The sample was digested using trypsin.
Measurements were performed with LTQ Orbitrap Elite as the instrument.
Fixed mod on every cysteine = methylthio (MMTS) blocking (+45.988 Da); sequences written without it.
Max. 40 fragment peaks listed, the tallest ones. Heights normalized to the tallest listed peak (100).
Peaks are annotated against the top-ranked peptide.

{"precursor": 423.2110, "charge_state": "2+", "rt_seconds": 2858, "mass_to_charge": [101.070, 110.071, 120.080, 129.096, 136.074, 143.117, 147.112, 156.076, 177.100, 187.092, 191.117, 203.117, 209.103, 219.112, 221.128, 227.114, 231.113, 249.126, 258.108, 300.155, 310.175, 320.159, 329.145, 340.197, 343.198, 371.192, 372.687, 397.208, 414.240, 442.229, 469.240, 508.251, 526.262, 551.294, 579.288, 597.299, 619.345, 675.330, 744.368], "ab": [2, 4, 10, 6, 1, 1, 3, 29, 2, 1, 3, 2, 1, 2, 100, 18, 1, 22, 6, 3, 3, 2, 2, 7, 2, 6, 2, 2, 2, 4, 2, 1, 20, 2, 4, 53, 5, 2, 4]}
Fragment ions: a(2) at 221.128 | y(6) at 597.299 | y(1) at 156.076 | b(2) at 249.126 | y(5) at 526.262 | y(2) at 227.114 | imm F at 120.080 | y(3) at 340.197 | int(AGE) at 258.108 | int(AGEL) at 371.192 | y(7) at 744.368 | imm H at 110.071 | y(6)-H2O at 579.288 | int(GEL) at 300.155 | int(FA-CO) at 191.117 | int(FA) at 219.112 | y(4) at 469.240 | y(7) 2+ at 372.687 | b(3) at 320.159 | y(2)-H2O at 209.103 | b(2)-H2O at 231.113 | y(5)-H2O at 508.251
Rank 1: TFAGELAH
ID confidence: high, 99%
Calculated mass: 844.4079 Da | Mass error: -0.6 ppm | Intensity explained: 88% | Backbone bonds with an ion: 7 of 7 | Cleavage: one end was not made by the enzyme | Residues the ladder does not order: none